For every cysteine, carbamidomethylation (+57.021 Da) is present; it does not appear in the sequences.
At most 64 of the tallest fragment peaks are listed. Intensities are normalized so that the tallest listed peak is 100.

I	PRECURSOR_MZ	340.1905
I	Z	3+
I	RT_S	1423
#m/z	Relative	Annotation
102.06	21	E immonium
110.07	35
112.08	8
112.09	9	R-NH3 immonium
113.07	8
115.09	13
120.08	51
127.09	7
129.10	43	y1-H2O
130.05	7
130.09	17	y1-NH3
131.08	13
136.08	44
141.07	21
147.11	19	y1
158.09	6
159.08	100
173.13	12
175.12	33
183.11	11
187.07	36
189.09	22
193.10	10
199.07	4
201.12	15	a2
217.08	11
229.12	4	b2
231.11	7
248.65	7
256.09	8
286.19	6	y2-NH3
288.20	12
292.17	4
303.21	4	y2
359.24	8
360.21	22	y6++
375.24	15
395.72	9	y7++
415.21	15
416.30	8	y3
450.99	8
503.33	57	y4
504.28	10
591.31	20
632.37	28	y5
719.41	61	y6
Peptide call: LDASESLRK
Estimated confidence: 0.99
PTMs: none
Monoisotopic mass: 1017.5455 Da
Error: +4.1 ppm
Share of listed intensity explained: 36%
Bonds covered: 7 of 8
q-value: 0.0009
Measured neutral mass: 1017.550 Da

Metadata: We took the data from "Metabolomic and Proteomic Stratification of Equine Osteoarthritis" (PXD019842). Organism: Equus caballus. The sample: material: synovial fluid; extract: ProteoMiner depleted. Digestion enzyme: trypsin. MS/MS acquired on Q Exactive.